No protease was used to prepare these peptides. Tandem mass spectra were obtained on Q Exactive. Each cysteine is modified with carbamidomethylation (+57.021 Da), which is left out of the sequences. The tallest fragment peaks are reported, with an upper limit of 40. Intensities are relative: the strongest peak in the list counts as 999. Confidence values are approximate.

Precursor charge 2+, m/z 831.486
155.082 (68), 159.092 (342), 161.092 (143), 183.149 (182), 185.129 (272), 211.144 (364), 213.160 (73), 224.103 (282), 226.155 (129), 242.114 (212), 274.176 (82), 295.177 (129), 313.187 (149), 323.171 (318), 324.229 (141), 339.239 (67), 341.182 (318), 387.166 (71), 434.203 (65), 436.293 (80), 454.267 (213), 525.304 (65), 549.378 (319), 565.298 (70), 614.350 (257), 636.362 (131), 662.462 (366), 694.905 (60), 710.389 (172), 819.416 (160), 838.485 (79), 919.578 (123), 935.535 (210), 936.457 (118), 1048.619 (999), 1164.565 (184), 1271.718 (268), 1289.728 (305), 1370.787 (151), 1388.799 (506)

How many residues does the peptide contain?
16 amino acid residues.

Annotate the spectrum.
161.092 y2
274.176 y3
614.350 y7
211.144 b2
339.239 b3
436.293 b4
549.378 b5
662.462 b6
919.578 b8
1048.619 b9
1289.728 b12
1388.799 b13
694.905 b13++
1271.718 b12-H2O
636.362 b12-H2O++
1370.787 b13-H2O
183.149 a2
155.082 internal PG
185.129 internal IA
213.160 internal VI
224.103 internal PGS-H2O
226.155 internal PK
242.114 internal PGS
324.229 internal PII
341.182 internal PGSV
387.166 internal WAE
454.267 internal PGSVI
525.304 internal PGSVIA
710.389 internal PIIWAE
159.092 Imm-W

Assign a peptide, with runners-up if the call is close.
LPKPIIWAEPGSVIAA (prob. 0.99)

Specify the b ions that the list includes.
b2, b3, b4, b5, b6, b8, b9, b12 and b13.

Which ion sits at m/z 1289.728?
m/z 1289.728 represents b12, namely the first 12 residues (LPKPIIWAEPGS), charge 1+.